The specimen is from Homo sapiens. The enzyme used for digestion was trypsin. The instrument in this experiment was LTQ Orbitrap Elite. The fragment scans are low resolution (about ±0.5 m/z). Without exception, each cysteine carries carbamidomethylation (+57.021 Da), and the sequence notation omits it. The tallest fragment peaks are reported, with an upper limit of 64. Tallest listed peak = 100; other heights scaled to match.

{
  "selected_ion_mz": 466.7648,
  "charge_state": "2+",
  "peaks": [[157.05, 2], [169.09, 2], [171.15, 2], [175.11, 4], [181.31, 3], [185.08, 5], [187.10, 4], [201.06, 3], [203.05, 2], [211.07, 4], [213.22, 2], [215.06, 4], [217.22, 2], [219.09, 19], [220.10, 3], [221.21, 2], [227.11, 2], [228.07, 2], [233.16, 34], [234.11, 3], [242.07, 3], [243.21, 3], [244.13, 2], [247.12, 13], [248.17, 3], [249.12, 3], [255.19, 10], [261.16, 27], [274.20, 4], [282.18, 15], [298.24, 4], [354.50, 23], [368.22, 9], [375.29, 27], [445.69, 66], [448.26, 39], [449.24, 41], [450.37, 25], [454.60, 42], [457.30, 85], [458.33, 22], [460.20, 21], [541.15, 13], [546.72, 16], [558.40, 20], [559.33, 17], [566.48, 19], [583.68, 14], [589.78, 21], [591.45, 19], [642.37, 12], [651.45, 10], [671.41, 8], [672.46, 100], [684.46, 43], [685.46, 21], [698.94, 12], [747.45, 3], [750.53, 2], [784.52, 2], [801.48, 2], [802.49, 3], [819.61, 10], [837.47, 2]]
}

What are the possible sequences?
IFNLYPR(+10.01), very high, 99%

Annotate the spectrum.
185.08 (y1) | 282.18 (y2) | 558.40 (y4) | 672.46 (y5) | 819.61 (y6) | 261.16 (b2) | 375.29 (b3) | 651.45 (b5) | 801.48 (y6-18) | 802.49 (y6-17) | 243.21 (b2-18) | 233.16 (a2) | 457.30 (p-18(2+))

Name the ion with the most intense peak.
m/z 672.46 is identified as y5, representing the last 5 residues (NLYPR), charge 1+.

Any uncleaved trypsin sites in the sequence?
There are none.

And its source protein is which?
Dihydropyrimidinase-related protein 1 (CRMP1, Q14194), residues 391 to 397; number of other genes with the same peptide: 2.

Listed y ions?
y1, y2, y4, y5 and y6.